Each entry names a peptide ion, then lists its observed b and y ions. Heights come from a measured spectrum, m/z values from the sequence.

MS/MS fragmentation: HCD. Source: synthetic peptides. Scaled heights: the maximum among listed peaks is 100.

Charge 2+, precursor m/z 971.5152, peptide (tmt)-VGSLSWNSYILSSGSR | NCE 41
[
1613.792 10% [y15]
1556.770 5% [y14]
1356.654 13% [y12]
1336.710 5% [b10]
1269.622 8% [y11]
1223.626 13% [b9]
1083.543 9% [y10]
1060.562 25% [b8]
973.530 28% [b7]
969.500 25% [y9]
882.468 16% [y8]
859.488 18% [b6]
719.405 13% [y7]
673.408 76% [b5]
606.321 22% [y6]
586.376 41% [b4]
493.237 26% [y5]
473.292 71% [b3]
406.204 16% [y4]
386.260 42% [b2]
329.239 75% [b1]
319.172 15% [y3]
262.151 7% [y2]
175.119 100% [y1]
]

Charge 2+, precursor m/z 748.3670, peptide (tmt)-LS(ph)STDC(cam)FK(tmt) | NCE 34
[
986.481 42% [y6]
899.449 17% [y5]
813.359 9% [b5]
798.402 20% [y4]
683.375 94% [y3]
523.344 26% [y2]
510.253 8% [b2]
376.276 100% [y1]
343.254 75% [b1]
]

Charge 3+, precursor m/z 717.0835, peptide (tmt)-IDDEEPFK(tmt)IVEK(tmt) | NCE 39
[
1432.772 1% [b8]
1318.850 3% [y7]
1221.797 2% [y6]
1075.515 6% [b7]
1074.729 3% [y5]
928.446 3% [b6]
903.998 21% [y11++]
887.487 15% [b11++]
846.485 21% [y10++]
831.393 52% [b5]
822.966 17% [b10++]
788.971 33% [y9++]
773.432 30% [b9++]
724.450 16% [y8++]
716.890 56% [b8++]
702.351 33% [b4]
659.929 100% [y7++]
611.402 5% [y6++]
604.387 54% [y3]
573.308 88% [b3]
537.868 23% [y5++]
505.318 52% [y2]
458.281 68% [b2]
376.276 86% [y1]
343.254 51% [b1]
]

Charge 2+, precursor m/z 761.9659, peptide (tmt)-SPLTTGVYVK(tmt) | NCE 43
[
1206.729 5% [y9]
1109.677 1% [y8]
1048.588 5% [b8]
996.593 6% [y7]
895.545 9% [y6]
885.524 10% [b7]
794.497 13% [y5]
786.456 21% [b6]
737.476 5% [y4]
729.434 7% [b5]
638.407 33% [y3]
628.387 14% [b4]
527.339 21% [b3]
475.344 33% [y2]
414.255 5% [b2]
376.276 84% [y1]
317.202 100% [b1]
]

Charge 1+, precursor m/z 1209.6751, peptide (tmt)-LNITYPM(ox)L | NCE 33
[
1078.580 3% [b7]
931.545 3% [b6]
834.492 79% [b5]
671.429 100% [b4]
570.381 42% [b3]
539.253 3% [y4]
457.297 42% [b2]
376.190 20% [y3]
343.254 15% [b1]
279.137 3% [y2]
]

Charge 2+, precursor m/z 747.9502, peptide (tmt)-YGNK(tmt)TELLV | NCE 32
[
1264.730 2% [b7]
1151.646 2% [b6]
1102.667 8% [y8]
1045.646 1% [y7]
931.603 2% [y6]
689.411 100% [b8++]
632.869 93% [b7++]
576.327 79% [b6++]
564.298 2% [b3]
511.805 8% [b5++]
461.282 6% [b4++]
450.255 2% [b2]
393.234 10% [b1]
231.170 3% [y2]
]

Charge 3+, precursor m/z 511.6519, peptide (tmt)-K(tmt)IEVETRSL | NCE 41
[
946.520 13% [y8]
833.436 19% [y7]
829.555 5% [b3]
704.394 16% [y6]
605.325 7% [y5]
587.428 8% [b1]
579.860 19% [b6++]
529.337 75% [b5++]
476.283 54% [y4]
464.815 30% [b4++]
415.281 100% [b3++]
375.235 4% [y3]
350.760 11% [b2++]
294.218 29% [b1++]
219.134 16% [y2]
132.102 15% [y1]
]

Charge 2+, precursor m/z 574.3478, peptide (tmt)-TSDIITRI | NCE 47
[
759.445 8% [b5]
730.446 2% [y6]
646.361 36% [b4]
615.419 14% [y5]
533.277 100% [b3]
508.801 2% [b7++]
502.335 27% [y4]
418.250 3% [b2]
389.251 6% [y3]
288.203 4% [y2]
132.102 3% [y1]
]

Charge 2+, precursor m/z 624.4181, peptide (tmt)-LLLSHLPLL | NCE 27
[
906.597 29% [b6]
905.582 2% [y8]
793.513 9% [b5]
656.454 3% [b4]
569.422 1% [b3]
558.871 21% [b8++]
502.329 9% [b7++]
456.338 1% [b2]
455.323 6% [y4]
453.802 38% [b6++]
397.260 37% [b5++]
343.254 1% [b1]
342.239 100% [y3]
245.186 5% [y2]
]

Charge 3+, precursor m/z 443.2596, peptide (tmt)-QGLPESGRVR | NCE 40
[
970.543 4% [y9]
898.483 2% [b7]
800.437 18% [y7]
754.430 7% [b5]
703.385 5% [y6]
574.342 10% [y5]
528.334 60% [b3]
527.796 10% [b8++]
487.310 3% [y4]
485.775 10% [y9++]
457.264 4% [y8++]
415.250 100% [b2]
400.722 32% [y7++]
358.229 24% [b1]
287.675 56% [y5++]
274.187 7% [y2]
244.159 4% [y4++]
215.648 1% [y3++]
175.119 38% [y1]
]

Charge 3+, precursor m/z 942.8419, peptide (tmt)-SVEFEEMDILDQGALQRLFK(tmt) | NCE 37
[
1537.729 6% [b11]
1517.900 2% [y11]
1422.702 2% [b10]
1404.816 4% [y10]
1309.618 6% [b9]
1289.789 6% [y9]
1206.128 4% [y18++]
1196.534 30% [b8]
1161.731 6% [y8]
1141.606 6% [y17++]
1081.507 4% [b7]
1068.072 2% [y16++]
1003.551 4% [y15++]
950.467 21% [b6]
939.029 9% [y14++]
873.509 4% [y13++]
821.424 21% [b5]
815.996 32% [y12++]
792.529 2% [y4]
759.454 6% [y11++]
702.912 4% [y10++]
692.382 17% [b4]
645.398 100% [y9++]
636.428 13% [y3]
581.369 6% [y8++]
545.313 40% [b3]
523.344 17% [y2]
416.271 23% [b2]
376.276 26% [y1]
317.202 32% [b1]
]